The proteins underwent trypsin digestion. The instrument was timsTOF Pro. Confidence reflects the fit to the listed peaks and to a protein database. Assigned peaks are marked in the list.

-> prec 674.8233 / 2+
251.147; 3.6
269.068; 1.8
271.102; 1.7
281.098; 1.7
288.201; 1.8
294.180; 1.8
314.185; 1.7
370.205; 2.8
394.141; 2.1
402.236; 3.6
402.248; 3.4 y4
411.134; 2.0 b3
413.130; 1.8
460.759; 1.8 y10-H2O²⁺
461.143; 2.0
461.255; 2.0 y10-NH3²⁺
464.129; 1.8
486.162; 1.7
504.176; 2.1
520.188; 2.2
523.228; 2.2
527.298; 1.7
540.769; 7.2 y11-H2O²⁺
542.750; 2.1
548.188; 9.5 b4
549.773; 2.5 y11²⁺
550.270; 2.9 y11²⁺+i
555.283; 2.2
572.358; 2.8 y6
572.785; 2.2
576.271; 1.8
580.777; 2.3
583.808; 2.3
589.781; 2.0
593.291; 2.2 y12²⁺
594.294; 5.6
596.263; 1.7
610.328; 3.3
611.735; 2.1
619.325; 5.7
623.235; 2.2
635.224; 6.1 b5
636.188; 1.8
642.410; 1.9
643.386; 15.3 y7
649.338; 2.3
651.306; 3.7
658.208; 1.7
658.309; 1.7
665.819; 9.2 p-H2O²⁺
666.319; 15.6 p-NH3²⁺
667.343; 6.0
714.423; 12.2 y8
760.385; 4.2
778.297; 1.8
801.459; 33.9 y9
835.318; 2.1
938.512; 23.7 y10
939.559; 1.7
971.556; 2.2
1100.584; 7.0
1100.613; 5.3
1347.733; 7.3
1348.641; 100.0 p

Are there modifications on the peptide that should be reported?
Reportable modification: yes; carbamidomethylation on C3.

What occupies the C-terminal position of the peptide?
Arginine (R).

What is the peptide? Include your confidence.
#1 YSC[Carbamidomethyl]HSAAGLGAVR [99%]

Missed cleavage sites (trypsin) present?
Count: 0.

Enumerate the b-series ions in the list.
b3, b4 and b5.

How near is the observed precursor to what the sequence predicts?
Error in ppm: -2.5 (calculated m/z 674.8250).

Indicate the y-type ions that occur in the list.
y4, y6, y7, y8, y9, y10, y11 and y12.